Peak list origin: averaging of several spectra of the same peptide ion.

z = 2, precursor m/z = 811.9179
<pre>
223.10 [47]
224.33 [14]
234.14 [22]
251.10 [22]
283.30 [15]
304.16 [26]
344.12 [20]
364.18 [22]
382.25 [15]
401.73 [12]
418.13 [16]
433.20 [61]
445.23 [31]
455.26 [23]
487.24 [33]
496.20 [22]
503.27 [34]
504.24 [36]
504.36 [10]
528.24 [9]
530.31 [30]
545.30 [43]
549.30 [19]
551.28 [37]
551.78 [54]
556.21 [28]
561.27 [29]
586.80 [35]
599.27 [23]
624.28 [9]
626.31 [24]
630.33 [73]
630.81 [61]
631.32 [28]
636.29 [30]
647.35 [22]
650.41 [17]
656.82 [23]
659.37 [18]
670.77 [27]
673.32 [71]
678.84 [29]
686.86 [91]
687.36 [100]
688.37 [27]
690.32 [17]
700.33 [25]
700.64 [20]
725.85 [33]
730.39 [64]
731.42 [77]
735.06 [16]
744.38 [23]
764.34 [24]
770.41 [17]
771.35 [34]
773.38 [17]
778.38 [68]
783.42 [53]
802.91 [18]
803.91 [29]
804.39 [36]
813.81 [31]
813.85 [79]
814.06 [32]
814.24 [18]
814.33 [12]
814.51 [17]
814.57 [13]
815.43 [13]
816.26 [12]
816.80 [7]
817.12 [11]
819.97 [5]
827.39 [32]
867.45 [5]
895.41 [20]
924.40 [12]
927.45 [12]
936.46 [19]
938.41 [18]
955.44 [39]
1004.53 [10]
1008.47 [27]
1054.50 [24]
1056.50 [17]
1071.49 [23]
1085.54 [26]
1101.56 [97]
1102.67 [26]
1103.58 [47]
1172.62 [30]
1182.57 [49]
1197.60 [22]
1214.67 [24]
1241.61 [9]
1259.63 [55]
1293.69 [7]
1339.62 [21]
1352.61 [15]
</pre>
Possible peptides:
1. SYLSAPHHAELIER (very high)
Modified residues: none
Molecular formula: C72H111N21O22
Bonds covered: 10 of 13
Residues the ladder does not order: S1-Y2, E13-R14
Annotation: 687.36 y12++ 13C | 1101.56 y9 | 686.86 y12++ | 630.33 y11++ | 730.39 y6 | 433.20 b4-H2O | 1259.63 y11 | 223.10 a2 | 551.28 y9++ | 504.24 b5-H2O | 586.80 y10++ | 530.31 y4 | 1172.62 y10 | 304.16 y2 | 251.10 b2 | 364.18 b3 | 659.37 y5 | 802.91 prec-H2O++ | 1004.53 y8 | 1241.61 y11-H2O | 867.45 y7

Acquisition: The sample comes from Zea mays. The data were collected using CID fragmentation.